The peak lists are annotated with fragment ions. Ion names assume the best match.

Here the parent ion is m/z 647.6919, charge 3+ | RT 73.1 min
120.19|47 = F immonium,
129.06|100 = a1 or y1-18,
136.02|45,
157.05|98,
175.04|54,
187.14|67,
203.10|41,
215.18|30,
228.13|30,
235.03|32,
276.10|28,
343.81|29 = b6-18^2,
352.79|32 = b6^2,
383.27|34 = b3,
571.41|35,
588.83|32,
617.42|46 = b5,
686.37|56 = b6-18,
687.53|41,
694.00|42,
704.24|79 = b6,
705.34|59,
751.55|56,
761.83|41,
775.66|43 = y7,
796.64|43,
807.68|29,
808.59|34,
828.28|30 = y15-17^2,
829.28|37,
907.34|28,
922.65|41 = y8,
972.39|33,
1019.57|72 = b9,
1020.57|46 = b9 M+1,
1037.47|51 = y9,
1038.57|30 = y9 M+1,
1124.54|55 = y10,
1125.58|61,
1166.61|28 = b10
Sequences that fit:
* RLISFSLSDFQAMGLKK, 99%
Calculated monoisotopic mass: 1940.0554 Da | Precursor mass error: -0.8 ppm | Cleavages seen: 7 of 16 | Protein: E3 ubiquitin-protein ligase HECW1 (Hecw1, Q8K4P8) | Position in protein: 203-219 | Organism: Mus musculus | Observed mass: 1940.054 Da

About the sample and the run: Sampled organism(s): Mus musculus. Conditions of this sample: strain: Swiss; material: brain synaptic membrane fraction; time: postnatal day 15. Enzymatic digestion was performed using trypsin. The measurements used Orbitrap Fusion as the mass spectrometer and HCD for fragmentation. Fragment tolerance: 0.5 m/z.